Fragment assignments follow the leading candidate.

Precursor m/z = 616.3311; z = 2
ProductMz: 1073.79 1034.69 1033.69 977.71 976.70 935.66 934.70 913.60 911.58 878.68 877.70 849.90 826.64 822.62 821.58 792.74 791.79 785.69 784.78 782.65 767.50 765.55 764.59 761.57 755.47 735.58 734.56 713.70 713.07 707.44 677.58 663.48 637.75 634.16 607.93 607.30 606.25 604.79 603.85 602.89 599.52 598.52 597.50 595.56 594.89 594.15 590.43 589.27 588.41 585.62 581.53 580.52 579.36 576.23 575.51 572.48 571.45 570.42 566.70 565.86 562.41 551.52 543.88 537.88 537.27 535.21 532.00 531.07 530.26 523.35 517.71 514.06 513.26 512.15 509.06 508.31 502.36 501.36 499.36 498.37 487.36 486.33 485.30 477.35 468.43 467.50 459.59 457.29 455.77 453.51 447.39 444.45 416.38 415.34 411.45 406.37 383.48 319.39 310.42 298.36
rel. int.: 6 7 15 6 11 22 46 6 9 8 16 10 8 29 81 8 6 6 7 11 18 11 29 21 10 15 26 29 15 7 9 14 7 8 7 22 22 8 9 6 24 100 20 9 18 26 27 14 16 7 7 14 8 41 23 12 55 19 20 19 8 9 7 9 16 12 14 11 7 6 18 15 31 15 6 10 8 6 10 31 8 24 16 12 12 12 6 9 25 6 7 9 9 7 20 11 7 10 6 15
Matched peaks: 298.36 is b3, 319.39 is y3, 383.48 is a4, 406.37 is y4, 411.45 is b4, 477.35 is y5, 498.37 is b5, 499.36 is b5 M+1, 551.52 is b6-H2O, 663.48 is y6, 734.56 is y7, 735.58 is y7 M+1, 755.47 is b7, 821.58 is y8, 822.62 is y8 M+1, 826.64 is b8, 913.60 is b9, 934.70 is y9, 935.66 is y9 M+1, 1033.69 is y10, 1034.69 is y10 M+1
Interpretation: TPVLSAE(+57.02)ASTAK
Match confidence: likely
Measured neutral mass: 1230.648 Da

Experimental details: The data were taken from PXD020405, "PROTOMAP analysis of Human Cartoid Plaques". The specimen is from Homo sapiens. Conditions of this sample: material: carotid atherosclerotic plaque tissue; clinical group: carotid atherosclerosis; method: SDS-PAGE in-gel tryptic digest, label-free LC-MS/MS; fraction: gel band 1. Enzymatic digestion was performed using trypsin. Fragment ions were generated by CID. Fragment tolerance: 0.5 m/z.